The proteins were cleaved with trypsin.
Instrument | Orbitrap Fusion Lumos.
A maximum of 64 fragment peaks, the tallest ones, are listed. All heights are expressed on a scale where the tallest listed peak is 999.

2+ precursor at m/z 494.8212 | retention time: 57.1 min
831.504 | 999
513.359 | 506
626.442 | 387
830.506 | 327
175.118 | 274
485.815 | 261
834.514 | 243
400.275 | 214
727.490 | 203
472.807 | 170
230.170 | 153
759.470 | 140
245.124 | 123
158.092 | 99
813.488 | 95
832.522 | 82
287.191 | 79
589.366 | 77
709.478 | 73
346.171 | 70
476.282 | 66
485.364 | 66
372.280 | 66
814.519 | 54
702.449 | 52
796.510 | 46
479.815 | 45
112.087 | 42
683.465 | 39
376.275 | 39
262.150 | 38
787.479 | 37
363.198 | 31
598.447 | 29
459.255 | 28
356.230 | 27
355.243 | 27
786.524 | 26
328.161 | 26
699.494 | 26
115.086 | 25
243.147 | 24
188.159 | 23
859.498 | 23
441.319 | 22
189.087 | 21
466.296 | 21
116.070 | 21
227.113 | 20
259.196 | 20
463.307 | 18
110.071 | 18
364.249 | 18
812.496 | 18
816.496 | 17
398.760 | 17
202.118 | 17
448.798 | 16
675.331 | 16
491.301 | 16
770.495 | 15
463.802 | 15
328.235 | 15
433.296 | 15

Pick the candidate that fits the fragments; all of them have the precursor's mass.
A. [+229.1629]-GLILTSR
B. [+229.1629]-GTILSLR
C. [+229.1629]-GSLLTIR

Candidate A. The b and y ion matches total 12 for A, 4 for B and 4 for C.

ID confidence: near certain, 99%
Peak identities:
* 175.118 = y_1
* 262.150 = y_2
* 363.198 = y_3
* 476.282 = y_4
* 589.366 = y_5
* 702.449 = y_6
* 287.191 = b_1
* 400.275 = b_2
* 513.359 = b_3
* 626.442 = b_4
* 727.490 = b_5
* 814.519 = b_6
* 158.092 = y_1-17
* 245.124 = y_2-17
* 346.171 = y_3-17
* 459.255 = y_4-17
* 709.478 = b_5-18
* 796.510 = b_6-18
* 259.196 = a_1
* 372.280 = a_2
* 485.364 = a_3
* 598.447 = a_4
* 699.494 = a_5
* 786.524 = a_6
* 485.815 = prec-18(2+)
* 189.087 = int(TS)
* 112.087 = Imm-R-17
* 230.170 = whole tag